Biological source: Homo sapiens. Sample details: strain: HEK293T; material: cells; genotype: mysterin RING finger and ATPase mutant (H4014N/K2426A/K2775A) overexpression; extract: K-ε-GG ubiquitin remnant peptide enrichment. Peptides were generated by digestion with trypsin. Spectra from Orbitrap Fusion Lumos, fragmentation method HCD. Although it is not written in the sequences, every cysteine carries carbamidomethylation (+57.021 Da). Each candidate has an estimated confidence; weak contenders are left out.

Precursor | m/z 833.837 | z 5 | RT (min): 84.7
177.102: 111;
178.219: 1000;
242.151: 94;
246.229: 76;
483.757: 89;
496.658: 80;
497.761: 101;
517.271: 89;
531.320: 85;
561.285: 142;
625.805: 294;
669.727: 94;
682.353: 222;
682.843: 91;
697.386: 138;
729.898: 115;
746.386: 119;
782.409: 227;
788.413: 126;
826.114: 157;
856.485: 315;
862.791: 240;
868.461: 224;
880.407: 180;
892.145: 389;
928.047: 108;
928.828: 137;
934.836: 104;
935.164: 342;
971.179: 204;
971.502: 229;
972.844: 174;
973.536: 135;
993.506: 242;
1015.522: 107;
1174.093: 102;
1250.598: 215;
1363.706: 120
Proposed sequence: K[GG]LHEEEIQELQAQIQEQHVQIDVDVSKPDLTAALR 90%
Modifications: a diglycine remnant of ubiquitin on K1
Chemical formula: C179H294N52O62
Explained intensity: 39%
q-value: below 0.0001
Protein: Vimentin (VIM, P08670)
Protein positions: 236-270
Taxon: Homo sapiens
Labelled peaks: 531.320: y5; 856.485: y8; 868.461: y23 3+; 892.145: y24 3+; 934.836: y25 3+; 1015.522: y27 3+; 880.407: b6; 993.506: b7; 561.285: b8 2+; 1250.598: b9; 625.805: b9 2+; 1363.706: b10; 682.353: b10 2+; 746.386: b11 2+